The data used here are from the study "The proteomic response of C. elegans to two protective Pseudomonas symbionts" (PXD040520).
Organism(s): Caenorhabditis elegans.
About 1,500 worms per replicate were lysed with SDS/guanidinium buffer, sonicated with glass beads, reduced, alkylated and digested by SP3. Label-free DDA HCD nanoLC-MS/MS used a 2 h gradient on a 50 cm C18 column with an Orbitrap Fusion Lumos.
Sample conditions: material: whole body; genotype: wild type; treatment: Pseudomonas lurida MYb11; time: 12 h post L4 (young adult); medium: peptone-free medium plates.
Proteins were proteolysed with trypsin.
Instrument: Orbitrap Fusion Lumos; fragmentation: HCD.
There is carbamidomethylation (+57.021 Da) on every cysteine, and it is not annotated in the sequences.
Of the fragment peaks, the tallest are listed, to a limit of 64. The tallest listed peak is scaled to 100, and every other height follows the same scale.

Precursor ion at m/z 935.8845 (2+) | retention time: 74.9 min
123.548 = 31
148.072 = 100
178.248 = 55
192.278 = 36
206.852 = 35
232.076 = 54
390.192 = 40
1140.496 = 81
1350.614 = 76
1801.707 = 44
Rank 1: ACECPISTDSCLSAN[+0.9840]GK
Confidence in the match: 65%
Close rivals: anything else (confidence 35%)
Observed mass: 1869.754 Da
Fragment matches:
- 390.192: y4+
- 1140.496: y11+
- 1350.614: y13+
- 232.076: b2+